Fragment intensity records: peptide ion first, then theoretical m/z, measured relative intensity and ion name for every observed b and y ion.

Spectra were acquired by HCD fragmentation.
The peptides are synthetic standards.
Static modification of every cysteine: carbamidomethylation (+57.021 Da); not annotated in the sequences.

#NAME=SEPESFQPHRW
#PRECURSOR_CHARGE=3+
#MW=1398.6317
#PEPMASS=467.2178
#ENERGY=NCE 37
         m/e      rel_int   assignment
======================================
     205.097          2.0           y1
     217.082         19.0           b2
     249.632          1.0         y3++
     298.159          8.0         y4++
     314.135         17.0           b3
     361.198         14.0           y2
     479.238          4.0         y7++
     498.257         14.0           y3
     543.759          2.0         y8++
     592.286          2.0         y9++
     595.310        100.0           y4
     723.369         12.0           y5
     870.437         10.0           y6
     957.469         24.0           y7
    1086.512         12.0           y8
//

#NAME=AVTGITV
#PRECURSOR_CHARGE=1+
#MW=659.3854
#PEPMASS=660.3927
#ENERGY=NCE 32
         m/e      rel_int   assignment
======================================
     171.113         42.4           b2
     219.134         71.8           y2
     272.160         87.1           b3
     329.182        100.0           b4
     332.218          5.9           y3
     442.266         34.1           b5
     490.287         11.8           y5
     543.314         14.1           b6
//

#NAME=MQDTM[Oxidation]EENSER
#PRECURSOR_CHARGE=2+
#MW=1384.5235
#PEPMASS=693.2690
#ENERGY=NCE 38
         m/e      rel_int   assignment
======================================
     175.119         58.5           y1
     260.106         75.6           b2
     304.162         14.6           y2
     375.133         31.7           b3
     391.194         29.3           y3
     455.682          2.4         y7++
     476.181          7.3           b4
     505.237         75.6           y4
     634.279         70.8           y5
     763.322        100.0           y6
     910.357         29.3           y7
    1011.405         26.8           y8
    1126.432         61.0           y9
    1254.490          2.4          y10
//

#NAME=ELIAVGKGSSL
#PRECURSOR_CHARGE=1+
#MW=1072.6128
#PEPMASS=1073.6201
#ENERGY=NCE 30
         m/e      rel_int   assignment
======================================
     219.134          2.0           y2
     243.134         26.0           b2
     356.218         41.0           b3
     427.255         63.0           b4
     491.282         37.0           y5
     526.324         25.0           b5
     548.304        100.0           y6
     583.345          6.0           b6
     647.372         38.0           y7
     711.440          4.0           b7
     718.409         31.0           y8
     768.461         19.0           b8
     831.493          8.0           y9
     855.493         17.0           b9
     942.525          6.0          b10
     944.578          2.0          y10
//

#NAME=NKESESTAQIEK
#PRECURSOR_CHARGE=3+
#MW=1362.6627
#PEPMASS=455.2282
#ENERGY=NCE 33
         m/e      rel_int   assignment
======================================
     147.113         51.0           y1
     243.145         16.0           b2
     259.153          3.0         y4++
     276.155         43.0           y2
     294.635          2.0         b5++
     294.671          2.0         y5++
     372.188         19.0           b3
     389.239         62.0           y3
     459.220         29.0           b4
     517.298         53.0           y4
     561.270          2.0        y10++
     588.335        100.0           y5
     609.286          3.0        b11++
     675.294         12.0           b6
     689.383         42.0           y6
     776.415         27.0           y7
     975.438          3.0           b9
//

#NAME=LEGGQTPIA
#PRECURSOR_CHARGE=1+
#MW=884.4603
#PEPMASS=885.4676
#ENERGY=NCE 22
         m/e      rel_int   assignment
======================================
     300.192         23.0           y3
     401.239         23.0           y4
     485.235         10.0           b5
     529.298          2.0           y5
     586.283        100.0           b6
     643.341         17.0           y7
     683.336          5.0           b7
     772.384          2.0           y8
     796.420         40.0           b8
//

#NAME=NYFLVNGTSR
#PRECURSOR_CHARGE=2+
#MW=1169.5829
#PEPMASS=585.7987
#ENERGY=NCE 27
         m/e      rel_int   assignment
======================================
     175.119          2.0           y1
     262.151          2.0           y2
     278.114         38.0           b2
     363.199          2.0           y3
     420.220         11.0           y4
     425.182         51.0           b3
     447.246          4.0         y8++
     528.777          2.0         y9++
     534.263         42.0           y5
     538.266          8.0           b4
     633.331         59.0           y6
     637.334          2.0           b5
     746.416         65.0           y7
     893.484        100.0           y8
    1056.547          2.0           y9
//

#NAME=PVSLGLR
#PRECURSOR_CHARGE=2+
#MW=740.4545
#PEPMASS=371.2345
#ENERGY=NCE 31
         m/e      rel_int   assignment
======================================
     175.119         13.0           y1
     197.128         13.0           b2
     284.160          4.0           b3
     288.203          1.0           y2
     345.224          7.0           y3
     458.309          8.0           y4
     545.341        100.0           y5
     644.409         39.0           y6
//